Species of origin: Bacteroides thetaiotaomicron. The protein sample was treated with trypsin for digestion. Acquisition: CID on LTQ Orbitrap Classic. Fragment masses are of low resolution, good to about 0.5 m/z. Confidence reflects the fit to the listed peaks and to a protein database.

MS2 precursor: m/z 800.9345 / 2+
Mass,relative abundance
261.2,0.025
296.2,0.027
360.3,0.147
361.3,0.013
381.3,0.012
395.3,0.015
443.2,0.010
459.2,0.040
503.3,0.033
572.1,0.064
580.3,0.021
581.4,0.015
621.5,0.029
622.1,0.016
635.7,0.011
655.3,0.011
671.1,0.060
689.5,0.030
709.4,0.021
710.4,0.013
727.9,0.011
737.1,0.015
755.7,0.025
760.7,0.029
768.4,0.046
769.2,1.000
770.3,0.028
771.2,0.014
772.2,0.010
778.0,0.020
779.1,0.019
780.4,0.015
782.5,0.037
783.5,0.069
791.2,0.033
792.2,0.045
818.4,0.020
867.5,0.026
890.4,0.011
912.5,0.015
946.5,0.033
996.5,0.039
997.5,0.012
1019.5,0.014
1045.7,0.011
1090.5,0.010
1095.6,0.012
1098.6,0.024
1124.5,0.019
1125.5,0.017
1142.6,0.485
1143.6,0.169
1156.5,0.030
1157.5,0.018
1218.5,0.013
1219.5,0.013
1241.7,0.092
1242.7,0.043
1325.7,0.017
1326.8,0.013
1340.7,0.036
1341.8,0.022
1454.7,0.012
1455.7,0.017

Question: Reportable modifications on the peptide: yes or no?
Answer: Yes. Mods: oxidation on M1.

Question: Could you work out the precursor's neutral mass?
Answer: Mass (neutral) 1599.854 Da, computed as (m/z − 1.00728) × 2.

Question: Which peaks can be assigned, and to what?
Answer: 503.3: y4; 689.5: y6; 946.5: y8; 1142.6: y10; 1241.7: y11; 621.5: y11++; 1340.7: y12; 671.1: y12++; 261.2: b2; 360.3: b3; 459.2: b4; 783.5: b7; 1098.6: b10; 361.3: b3 isotope; 1143.6: y10 isotope; 1242.7: y11 isotope; 1341.8: y12 isotope

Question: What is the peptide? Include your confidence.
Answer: M[Oxidation]IVVPVKEGENIEK
Match probability: 99%

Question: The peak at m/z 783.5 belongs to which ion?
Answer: At m/z 783.5 the ion is b7, which denotes the first 7 residues (MIVVPVK), charge 1+.

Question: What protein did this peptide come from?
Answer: Small ribosomal subunit protein bS21 (rpsU, A0A0P0FA97), residues 1 to 14.

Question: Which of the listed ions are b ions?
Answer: b2, b3, b4, b7 and b10.